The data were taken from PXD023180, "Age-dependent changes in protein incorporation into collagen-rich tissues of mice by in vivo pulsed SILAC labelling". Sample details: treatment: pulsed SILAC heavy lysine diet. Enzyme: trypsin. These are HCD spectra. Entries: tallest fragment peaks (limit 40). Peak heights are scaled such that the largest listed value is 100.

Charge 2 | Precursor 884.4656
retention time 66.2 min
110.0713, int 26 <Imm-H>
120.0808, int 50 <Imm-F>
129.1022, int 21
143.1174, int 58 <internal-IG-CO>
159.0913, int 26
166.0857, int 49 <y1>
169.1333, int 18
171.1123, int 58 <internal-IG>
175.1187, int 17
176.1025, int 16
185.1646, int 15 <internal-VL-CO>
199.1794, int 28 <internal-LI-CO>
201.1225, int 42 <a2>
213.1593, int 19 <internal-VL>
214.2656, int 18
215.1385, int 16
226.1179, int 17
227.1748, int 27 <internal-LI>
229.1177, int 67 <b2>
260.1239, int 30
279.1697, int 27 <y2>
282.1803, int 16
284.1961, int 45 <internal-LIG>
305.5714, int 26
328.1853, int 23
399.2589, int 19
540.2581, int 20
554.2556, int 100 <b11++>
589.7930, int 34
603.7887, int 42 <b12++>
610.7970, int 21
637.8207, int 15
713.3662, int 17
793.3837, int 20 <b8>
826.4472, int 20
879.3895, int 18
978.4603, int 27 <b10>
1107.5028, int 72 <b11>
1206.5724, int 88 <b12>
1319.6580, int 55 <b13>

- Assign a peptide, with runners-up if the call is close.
    VEADLAGHGQEVLIGLF | 99%

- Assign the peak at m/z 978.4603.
  For m/z 978.4603, the assignment is b10: the first 10 residues (VEADLAGHGQ), charge 1+.

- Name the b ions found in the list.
  b2, b8, b10, b11, b12 and b13.